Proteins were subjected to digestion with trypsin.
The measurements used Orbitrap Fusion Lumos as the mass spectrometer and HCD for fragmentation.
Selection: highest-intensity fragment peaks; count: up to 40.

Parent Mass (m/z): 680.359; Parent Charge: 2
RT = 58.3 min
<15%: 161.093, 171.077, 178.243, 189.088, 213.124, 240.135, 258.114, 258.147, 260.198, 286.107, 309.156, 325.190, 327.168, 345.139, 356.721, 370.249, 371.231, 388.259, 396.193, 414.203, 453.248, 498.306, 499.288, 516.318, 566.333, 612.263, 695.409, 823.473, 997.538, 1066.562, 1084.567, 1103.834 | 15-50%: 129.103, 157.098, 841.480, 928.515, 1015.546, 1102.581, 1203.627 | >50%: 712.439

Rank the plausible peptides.
GVTSSSEPVQQLK (0.99)

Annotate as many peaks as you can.
260.198 → y2
388.259 → y3
516.318 → y4
712.439 → y6
356.721 → y6^2
841.480 → y7
928.515 → y8
1015.546 → y9
1102.581 → y10
1203.627 → y11
157.098 → b2
258.147 → b3
370.249 → y3-H2O
371.231 → y3-NH3
498.306 → y4-H2O
499.288 → y4-NH3
695.409 → y6-NH3
823.473 → y7-H2O
997.538 → y9-H2O
1084.567 → y10-H2O
240.135 → b3-H2O
327.168 → b4-H2O
414.203 → b5-H2O
129.103 → a2
161.093 → internal-TS-CO
171.077 → internal-TS-H2O
189.088 → internal-TS
325.190 → internal-PVQ
453.248 → internal-PVQQ
566.333 → internal-PVQQL

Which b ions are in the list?
b2 and b3.

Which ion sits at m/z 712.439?
m/z 712.439 is labelled y6, which refers to the last 6 residues (PVQQLK), charge 1+.